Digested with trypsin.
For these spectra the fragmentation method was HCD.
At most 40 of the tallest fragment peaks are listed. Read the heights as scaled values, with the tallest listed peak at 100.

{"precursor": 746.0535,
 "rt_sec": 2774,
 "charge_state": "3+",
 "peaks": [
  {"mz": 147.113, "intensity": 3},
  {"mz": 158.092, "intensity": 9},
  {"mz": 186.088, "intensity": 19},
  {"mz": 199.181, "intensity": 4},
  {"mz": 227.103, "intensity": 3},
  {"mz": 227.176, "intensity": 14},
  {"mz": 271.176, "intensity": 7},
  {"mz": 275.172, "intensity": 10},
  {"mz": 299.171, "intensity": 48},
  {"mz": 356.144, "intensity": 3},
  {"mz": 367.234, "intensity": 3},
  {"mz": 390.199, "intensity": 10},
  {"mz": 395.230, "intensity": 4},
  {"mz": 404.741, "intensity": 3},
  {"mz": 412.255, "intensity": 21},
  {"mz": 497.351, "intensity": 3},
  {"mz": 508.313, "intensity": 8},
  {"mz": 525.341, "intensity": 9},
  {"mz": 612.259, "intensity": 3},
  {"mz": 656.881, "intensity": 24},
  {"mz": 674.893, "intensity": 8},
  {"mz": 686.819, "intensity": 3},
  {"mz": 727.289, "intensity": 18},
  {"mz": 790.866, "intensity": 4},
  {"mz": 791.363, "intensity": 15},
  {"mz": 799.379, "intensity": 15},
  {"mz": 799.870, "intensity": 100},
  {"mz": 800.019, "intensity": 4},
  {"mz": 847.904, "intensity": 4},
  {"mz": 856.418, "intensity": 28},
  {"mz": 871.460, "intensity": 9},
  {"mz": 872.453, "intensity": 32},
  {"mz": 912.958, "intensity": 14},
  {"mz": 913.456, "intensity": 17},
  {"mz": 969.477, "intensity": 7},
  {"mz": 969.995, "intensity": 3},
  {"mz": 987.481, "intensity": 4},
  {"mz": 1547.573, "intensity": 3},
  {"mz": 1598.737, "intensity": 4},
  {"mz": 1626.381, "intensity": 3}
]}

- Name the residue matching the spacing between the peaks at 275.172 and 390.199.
  Measured gap 115.027 versus residue mass 115.027: a match to asparagine (N) with deamidation.

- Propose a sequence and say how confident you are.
  * NALLLLPEEQQDPKQEN[Deamidated]GAK (confidence 0.99)

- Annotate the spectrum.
  y_14^2+ 799.870, b_3 299.171, y_8 872.453, y_15^2+ 856.418, b_4 412.255, b_2 186.088, int. PEEQQD 727.289, y_16^2+ M+1 913.456, y_14-17^2+ 791.363, int. LL 227.176, y_16^2+ 912.958, y_3 275.172, y_4 390.199, a_2 158.092, b_5 525.341, b_5-17 508.313, a_3 271.176, int. LL-28 199.181, y_14 1598.737, y_14-18^2+ 790.866, y_9 987.481, b_4-17 395.230, y_15-17^2+ 847.904, y_1 147.113, y_12^2+ 686.819, int. PE 227.103, int. PEE 356.144, int. PEEQQ 612.259

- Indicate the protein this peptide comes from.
  CCR4-NOT transcription complex subunit 10 (CNOT10, Q9H9A5), residues 467 to 486.

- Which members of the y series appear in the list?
  y1, y3, y4, y8, y9, y12, y14, y15 and y16.

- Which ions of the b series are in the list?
  b2, b3, b4 and b5.